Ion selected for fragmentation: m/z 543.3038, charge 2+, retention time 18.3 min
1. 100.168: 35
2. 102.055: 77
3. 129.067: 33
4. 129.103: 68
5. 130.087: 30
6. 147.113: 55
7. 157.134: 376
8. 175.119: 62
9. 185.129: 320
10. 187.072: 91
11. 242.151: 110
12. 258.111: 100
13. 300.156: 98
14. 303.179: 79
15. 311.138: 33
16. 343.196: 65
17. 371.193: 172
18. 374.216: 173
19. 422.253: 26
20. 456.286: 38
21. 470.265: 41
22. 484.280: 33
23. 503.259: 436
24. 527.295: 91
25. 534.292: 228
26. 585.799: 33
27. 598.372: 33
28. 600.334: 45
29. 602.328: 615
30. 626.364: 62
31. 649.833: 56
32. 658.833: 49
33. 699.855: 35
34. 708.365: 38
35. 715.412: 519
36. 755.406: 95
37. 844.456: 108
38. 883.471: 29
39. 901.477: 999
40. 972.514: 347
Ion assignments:
y1+ +R	175.119
y3+ +GA	303.179
y4+ +A	374.216
y5+ +E	503.259
y6+ +V	602.328
y7+ +L	715.412
y8+ +E	844.456
y9+ +G	901.477
y10+ +A	972.514
b2+ +LA	185.129
b3+ +G	242.151
b4+ +E	371.193
b5+ +L	484.280
y9-H2O+	883.471
a2+	157.134
a4+	343.196
a5+	456.286
int. AG	129.067
int. GE	187.072
int. AGE	258.111
int. GEL	300.156
immonium E	102.055
Best hit: LAGELVEAGAR
ID confidence: 99%
Molecular formula: C46H80N14O16
Calculated mass: 1084.5877 Da
Precursor error: +4.9 ppm
Explained intensity: 82%
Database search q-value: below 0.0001

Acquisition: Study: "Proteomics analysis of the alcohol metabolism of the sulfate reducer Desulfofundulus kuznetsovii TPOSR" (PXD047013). Organism(s): Desulfofundulus sp. TPOSR. Sample conditions: strain: TPOSR (DSM 110707); genome: GCF_011393055.1; material: cells; treatment: lactate (20 mM) as electron donor; time: mid-exponential phase. Protease: trypsin. Acquisition: HCD on Orbitrap Exploris 480.